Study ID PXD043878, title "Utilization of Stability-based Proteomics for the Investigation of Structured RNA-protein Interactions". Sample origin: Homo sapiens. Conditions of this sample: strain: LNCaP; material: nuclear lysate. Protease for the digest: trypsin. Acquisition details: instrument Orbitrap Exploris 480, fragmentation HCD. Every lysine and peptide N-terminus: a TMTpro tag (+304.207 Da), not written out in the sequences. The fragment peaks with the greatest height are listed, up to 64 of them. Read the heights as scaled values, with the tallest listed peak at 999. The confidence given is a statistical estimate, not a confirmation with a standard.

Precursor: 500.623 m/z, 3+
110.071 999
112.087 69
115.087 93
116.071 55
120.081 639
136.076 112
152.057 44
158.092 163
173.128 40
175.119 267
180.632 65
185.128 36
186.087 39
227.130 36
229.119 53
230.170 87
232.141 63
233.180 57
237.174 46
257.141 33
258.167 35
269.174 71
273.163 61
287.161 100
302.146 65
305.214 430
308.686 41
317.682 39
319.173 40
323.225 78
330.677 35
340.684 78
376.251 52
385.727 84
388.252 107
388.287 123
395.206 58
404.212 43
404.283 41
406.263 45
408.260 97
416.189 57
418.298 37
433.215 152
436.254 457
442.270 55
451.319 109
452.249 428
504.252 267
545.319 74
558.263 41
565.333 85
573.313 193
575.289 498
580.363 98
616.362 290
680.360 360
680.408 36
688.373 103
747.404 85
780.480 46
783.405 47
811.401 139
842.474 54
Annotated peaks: 580.363 -> y2, 780.480 -> y4, 436.254 -> b1, 573.313 -> b2, 287.161 -> b2 2+, 404.212 -> b4 2+, 395.206 -> b4-H2O 2+, 408.260 -> a1, 545.319 -> a2, 110.071 -> Imm-H, 120.081 -> Imm-F, 305.214 -> intact tag
Potential peptides:
* MHFSLKE: fairly confident
Chemical formula: C56[13C]14H112N12[15N]4O17S
Monoisotopic mass: 1498.8463 Da
Matched intensity: 38%
Backbone bonds with an ion: 5 of 6
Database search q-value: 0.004
Precursor neutral mass: 1498.847 Da